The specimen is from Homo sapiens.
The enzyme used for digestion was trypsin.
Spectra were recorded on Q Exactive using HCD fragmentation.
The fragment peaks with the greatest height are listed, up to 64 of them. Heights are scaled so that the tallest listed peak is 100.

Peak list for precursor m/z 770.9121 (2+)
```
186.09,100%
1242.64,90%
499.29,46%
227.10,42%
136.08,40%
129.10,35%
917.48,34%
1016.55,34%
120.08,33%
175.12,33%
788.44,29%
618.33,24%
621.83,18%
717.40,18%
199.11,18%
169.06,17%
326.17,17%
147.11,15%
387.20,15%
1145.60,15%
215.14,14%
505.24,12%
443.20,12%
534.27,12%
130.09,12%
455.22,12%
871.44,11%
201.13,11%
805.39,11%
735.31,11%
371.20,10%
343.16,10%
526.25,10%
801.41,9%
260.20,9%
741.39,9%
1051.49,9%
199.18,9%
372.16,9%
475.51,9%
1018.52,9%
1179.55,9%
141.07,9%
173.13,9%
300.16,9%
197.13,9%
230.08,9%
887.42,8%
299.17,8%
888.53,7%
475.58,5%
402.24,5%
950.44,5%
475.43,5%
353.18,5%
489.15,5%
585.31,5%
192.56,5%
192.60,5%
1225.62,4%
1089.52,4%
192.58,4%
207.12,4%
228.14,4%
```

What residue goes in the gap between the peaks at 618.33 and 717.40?
Observed 99.07, residue mass 99.07, matched to valine (V).

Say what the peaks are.
175.12	y1+ +R
505.24	y4+ +NTD
618.33	y5+ +L
717.40	y6+ +V
788.44	y7+ +A
917.48	y8+ +E
1016.55	y9+ +V
1242.64	y11+ +PE
621.83	y11++
186.09	b2+ +AN
299.17	b3+ +I
1225.62	y11-NH3+
169.06	b2-NH3+
199.11	internal PE-CO
227.10	internal PE
228.14	internal NI
300.16	internal VEA
326.17	internal PEV
455.22	internal PEVE
526.25	internal PEVEA

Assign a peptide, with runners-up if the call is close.
ANIPEVEAVLNTDR, probability 99%

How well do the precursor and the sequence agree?
Since the calculated m/z is 770.9019, the error works out to +13.2 ppm.

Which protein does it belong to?
Short transient receptor potential channel 4-associated protein (TRPC4AP, Q8TEL6), residues 491 to 504.